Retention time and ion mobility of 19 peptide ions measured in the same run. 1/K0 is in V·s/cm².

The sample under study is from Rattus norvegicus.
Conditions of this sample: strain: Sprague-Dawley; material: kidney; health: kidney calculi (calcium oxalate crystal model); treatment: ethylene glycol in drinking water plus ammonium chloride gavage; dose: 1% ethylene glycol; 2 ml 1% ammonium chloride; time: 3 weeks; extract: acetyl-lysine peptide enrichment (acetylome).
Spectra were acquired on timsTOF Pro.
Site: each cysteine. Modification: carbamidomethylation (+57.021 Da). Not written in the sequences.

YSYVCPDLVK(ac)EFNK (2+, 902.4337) RT 45.4 min; 1/K0 = 1.128
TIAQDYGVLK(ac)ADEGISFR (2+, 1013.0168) RT 47.6 min; 1/K0 = 1.201
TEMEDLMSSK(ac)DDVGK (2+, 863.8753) RT 34.4 min; 1/K0 = 1.102
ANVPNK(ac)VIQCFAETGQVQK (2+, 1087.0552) RT 42.9 min; 1/K0 = 1.244
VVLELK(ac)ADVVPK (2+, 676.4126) RT 44.7 min; 1/K0 = 1.007
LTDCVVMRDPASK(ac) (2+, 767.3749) RT 27.4 min; 1/K0 = 1.034
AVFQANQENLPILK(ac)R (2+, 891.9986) RT 42.7 min; 1/K0 = 1.131
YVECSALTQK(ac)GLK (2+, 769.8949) RT 27.4 min; 1/K0 = 1.049
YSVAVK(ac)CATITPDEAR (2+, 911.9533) RT 31.4 min; 1/K0 = 1.140
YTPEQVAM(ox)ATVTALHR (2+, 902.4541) RT 40.8 min; 1/K0 = 1.187
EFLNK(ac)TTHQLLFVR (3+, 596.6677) RT 43.6 min; 1/K0 = 0.880
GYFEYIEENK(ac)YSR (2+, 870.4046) RT 40.3 min; 1/K0 = 1.123
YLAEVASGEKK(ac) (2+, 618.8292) RT 18.3 min; 1/K0 = 0.929
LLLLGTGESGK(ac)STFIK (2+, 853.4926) RT 49.6 min; 1/K0 = 1.124
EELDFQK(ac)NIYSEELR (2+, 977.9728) RT 43.7 min; 1/K0 = 1.174
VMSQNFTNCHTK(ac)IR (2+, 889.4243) RT 18.0 min; 1/K0 = 1.134
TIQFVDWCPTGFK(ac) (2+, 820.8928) RT 54.0 min; 1/K0 = 1.096
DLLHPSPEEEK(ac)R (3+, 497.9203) RT 22.4 min; 1/K0 = 0.807
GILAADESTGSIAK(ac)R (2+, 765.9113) RT 27.6 min; 1/K0 = 1.023